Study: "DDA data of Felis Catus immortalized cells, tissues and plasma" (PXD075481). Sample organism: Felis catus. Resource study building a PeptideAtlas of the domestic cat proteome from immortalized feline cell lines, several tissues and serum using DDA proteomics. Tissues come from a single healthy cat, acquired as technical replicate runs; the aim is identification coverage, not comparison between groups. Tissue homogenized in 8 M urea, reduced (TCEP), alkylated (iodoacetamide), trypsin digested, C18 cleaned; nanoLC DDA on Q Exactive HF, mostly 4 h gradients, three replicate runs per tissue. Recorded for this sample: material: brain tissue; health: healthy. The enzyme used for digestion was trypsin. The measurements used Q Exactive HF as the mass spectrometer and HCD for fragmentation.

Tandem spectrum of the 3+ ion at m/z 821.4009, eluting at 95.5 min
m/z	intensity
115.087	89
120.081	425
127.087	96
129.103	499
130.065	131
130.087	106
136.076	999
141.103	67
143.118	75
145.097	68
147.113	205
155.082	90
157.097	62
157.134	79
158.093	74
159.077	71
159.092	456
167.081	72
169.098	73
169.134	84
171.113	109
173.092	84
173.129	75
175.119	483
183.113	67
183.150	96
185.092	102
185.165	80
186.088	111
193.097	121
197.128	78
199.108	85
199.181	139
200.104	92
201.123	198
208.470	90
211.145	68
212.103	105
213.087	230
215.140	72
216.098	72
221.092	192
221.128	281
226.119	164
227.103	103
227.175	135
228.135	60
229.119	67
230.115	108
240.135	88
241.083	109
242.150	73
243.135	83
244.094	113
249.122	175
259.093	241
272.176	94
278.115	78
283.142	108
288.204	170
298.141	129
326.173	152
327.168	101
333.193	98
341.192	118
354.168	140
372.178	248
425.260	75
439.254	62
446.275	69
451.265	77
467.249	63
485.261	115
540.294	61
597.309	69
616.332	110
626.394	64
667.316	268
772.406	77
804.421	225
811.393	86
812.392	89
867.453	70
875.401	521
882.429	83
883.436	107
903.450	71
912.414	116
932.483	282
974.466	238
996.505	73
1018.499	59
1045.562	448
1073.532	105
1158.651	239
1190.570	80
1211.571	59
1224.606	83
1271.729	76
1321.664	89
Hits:
* NRAPTGYDVVAQTADGVDADLWK	secure
Calculated monoisotopic mass: 2461.1874 Da; Share of listed intensity explained: 29%; Bond coverage: 11 of 22; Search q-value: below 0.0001; Protein: Multivesicular body subunit 12B (MVB12B, A0ABI8A1U3); Residues: 58-80; Measured neutral mass: 2461.181 Da; Order not fixed by the main ion series: N1-T5, Y7-D8, A11-Q12, T13-A14, G16-D20
Fragment matches: 136.076 [imm Y], 875.401 [b_8+], 129.103 [y_1-H2O+], 159.092 [imm W], 372.178 [b_7-NH3++], 974.466 [b_9+], 147.113 [y_1+], 244.094 [ADG internal], 130.087 [y_1-NH3+], 1073.532 [b_10+], 327.168 [APTG internal], 333.193 [y_2+], 1190.570 [y_11+], 903.450 [y_8+], 446.275 [y_3+], 597.309 [b_6+], 540.294 [b_5+], 1018.499 [y_9+]